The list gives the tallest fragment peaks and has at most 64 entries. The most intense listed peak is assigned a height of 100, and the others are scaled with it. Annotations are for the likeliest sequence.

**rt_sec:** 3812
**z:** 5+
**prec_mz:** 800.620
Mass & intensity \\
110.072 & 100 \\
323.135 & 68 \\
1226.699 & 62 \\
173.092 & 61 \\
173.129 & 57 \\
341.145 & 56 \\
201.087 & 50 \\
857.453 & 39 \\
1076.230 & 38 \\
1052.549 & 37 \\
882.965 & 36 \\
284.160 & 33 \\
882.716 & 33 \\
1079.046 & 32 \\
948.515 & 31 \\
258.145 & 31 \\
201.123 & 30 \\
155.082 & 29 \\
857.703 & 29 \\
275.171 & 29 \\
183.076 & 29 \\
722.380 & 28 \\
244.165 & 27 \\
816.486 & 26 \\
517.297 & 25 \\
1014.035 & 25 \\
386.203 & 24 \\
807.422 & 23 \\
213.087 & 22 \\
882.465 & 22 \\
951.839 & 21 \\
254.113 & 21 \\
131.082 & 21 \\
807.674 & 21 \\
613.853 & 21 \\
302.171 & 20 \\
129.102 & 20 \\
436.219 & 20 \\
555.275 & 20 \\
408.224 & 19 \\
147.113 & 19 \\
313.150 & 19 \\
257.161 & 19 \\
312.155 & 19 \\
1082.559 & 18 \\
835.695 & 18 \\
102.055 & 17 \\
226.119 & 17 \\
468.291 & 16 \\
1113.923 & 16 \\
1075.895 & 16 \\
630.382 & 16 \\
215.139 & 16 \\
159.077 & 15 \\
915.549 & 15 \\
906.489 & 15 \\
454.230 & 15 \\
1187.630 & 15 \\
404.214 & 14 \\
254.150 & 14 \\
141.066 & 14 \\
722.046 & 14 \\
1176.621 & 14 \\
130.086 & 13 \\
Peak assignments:
mz,ion
147.113,y1 +K
275.171,y2 +Q
404.214,y3 +E
517.297,y4 +L
630.382,y5 +I
816.486,y7 +SV
915.549,y8 +V
1226.699,y11 +PDV
613.853,y11^2
948.515,y17^2
1014.035,y18^2 +M
1082.559,y19^2 +H
722.046,y19^3
1187.630,y21^2 +PL
951.839,y25^3
1075.895,y29^3
201.087,b2 +EA
129.102,y1-H2O
130.086,y1-NH3
257.161,y2-H2O
258.145,y2-NH3
386.203,y3-H2O
183.076,b2-H2O
254.113,b3-H2O
341.145,b4-H2O
454.230,b5-H2O
555.275,b6-H2O
102.055,a1
173.092,a2
131.082,int AS-CO
141.066,int AS-H2O
159.077,int AS
173.129,int SL-CO
201.123,int SL
213.087,int PD
215.139,int LT
284.160,int SLT-H2O
302.171,int SLT
312.155,int PDV
110.072,Imm-H
722.380,y19^3+i
1076.230,y29^3+i
Sequences that fit:
* EAASLTSLADSVHLQTPLHMAIAYNHPDVVSVILEQK isolated at M+1: fairly high, 90%
Modifications: none; Chemical formula: C177H285N47O56S; Protein: Rabankyrin-5 (ANKFY1, Q9P2R3); Position in protein: 530-566; Precursor neutral mass: 3998.064 Da (M+1 peak)

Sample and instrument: Source species: Homo sapiens. Recorded for this sample: strain: HEK293; material: cells; extract: total proteome; method: SILAC labelling; fraction: 03. Protease for the digest: trypsin. Fragmentation was carried out by HCD.